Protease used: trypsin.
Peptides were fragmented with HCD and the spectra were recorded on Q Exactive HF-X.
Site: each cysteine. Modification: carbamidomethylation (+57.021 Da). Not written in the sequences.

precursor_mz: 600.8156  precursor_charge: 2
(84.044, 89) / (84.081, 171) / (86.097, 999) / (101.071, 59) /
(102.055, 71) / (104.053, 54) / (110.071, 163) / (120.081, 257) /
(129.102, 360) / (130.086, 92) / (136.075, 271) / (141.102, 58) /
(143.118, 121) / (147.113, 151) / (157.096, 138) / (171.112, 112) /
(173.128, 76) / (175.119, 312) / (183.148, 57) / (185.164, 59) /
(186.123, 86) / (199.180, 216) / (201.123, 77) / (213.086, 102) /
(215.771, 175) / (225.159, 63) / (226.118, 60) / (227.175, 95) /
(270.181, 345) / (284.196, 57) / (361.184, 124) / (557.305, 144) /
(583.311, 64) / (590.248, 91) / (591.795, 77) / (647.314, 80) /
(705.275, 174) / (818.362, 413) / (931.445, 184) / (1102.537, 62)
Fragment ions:
mz,ion
86.097,Imm-L/I
818.362,y7
129.102,a2
270.181,b3
175.119,y1
199.180,internal-LI-CO
931.445,y8
705.275,y6
157.096,b2
361.184,y3
227.175,internal-LI
590.248,y5
84.044,Imm-E-H2O
102.055,Imm-E
Proposed sequence: GVLILDNDGER
How sure: 0.99
Calculated mass: 1199.6146 Da
Backbone bonds with an ion: 7 of 10
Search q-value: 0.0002
Measured neutral mass: 1199.617 Da